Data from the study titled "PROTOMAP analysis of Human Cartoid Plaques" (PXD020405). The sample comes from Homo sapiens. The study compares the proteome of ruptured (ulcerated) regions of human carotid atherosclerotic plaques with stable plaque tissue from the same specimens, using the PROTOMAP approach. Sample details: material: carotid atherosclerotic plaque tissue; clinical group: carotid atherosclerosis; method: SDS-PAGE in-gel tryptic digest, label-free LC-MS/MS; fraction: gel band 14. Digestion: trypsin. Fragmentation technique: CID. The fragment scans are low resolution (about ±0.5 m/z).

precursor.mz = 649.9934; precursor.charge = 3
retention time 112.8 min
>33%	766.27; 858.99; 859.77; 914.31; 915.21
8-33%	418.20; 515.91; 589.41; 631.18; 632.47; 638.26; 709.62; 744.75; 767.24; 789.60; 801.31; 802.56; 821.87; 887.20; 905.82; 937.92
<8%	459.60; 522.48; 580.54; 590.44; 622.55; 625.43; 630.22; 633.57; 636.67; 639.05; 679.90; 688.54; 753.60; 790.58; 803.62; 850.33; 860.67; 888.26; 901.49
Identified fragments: y5 (589.41); y6 +V (688.54); y7 +T (789.60); y8++ +K (459.60); y9++ +L (515.91); y12++ +EEE (709.62); y13++ +L (766.27); y14++ +E[Carbamidomethyl] (858.99); b3 +C[Carbamidomethyl]AE[Carbamidomethyl] (418.20); b10++ (631.18); y5 M+1 (590.44); y7 M+1 (790.58)
Best candidate: C[Carbamidomethyl]AE[Carbamidomethyl]LEEELKTVTNNLK
Confidence: 85%
Modified residues: carbamidomethylation on C1 and carbamidomethylation on E3
Chemical formula: C81H138N22O31S
Theoretical neutral mass: 1946.9619 Da
Explained intensity: 34%
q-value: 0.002
From protein: Tropomyosin alpha-1 chain (TPM1, P09493)
Location: 190-205
Neutral mass: 1946.958 Da